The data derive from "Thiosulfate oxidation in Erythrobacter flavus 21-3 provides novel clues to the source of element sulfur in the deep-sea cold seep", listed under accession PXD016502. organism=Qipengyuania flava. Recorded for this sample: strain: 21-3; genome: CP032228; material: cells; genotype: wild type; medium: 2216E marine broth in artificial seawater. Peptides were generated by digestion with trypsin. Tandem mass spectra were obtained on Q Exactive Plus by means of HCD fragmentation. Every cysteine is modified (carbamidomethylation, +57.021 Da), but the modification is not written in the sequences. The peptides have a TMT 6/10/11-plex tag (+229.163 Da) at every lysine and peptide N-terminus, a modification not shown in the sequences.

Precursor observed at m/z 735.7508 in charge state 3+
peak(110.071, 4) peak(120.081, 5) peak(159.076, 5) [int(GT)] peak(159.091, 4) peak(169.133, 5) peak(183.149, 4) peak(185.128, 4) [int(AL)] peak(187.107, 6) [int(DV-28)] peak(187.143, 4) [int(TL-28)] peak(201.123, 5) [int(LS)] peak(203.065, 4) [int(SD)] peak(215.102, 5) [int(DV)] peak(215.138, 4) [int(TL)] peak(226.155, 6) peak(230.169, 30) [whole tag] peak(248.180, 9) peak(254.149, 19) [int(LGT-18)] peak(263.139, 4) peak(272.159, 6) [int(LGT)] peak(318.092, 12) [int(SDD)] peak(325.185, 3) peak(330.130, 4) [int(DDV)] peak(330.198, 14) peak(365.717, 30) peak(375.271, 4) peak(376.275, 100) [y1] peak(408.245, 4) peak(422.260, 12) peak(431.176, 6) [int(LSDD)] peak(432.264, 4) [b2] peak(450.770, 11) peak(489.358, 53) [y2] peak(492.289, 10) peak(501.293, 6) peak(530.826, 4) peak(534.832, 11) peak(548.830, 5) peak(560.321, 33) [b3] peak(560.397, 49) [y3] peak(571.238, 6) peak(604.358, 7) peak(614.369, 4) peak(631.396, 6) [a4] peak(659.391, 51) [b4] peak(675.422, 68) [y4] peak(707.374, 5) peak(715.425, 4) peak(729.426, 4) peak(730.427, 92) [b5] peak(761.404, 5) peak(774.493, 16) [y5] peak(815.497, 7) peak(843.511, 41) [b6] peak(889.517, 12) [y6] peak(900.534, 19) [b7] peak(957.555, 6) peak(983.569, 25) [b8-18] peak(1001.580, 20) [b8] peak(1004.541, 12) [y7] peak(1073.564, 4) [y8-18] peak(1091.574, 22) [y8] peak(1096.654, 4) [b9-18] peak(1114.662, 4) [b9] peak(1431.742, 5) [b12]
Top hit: TTQVALGTLSDDVDALK
How sure: 99%
Not ruled out: none in contention
Modifications: only the fixed ones; Elemental formula: C90[13C]8H167N21[15N]2O33; Monoisotopic mass: 2204.2306 Da; Error: -0.0 ppm; Intensity explained: 79%; Backbone bonds with an ion: 15 of 16; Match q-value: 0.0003; Protein's organism: Qipengyuania flava; Measured neutral mass: 2204.231 Da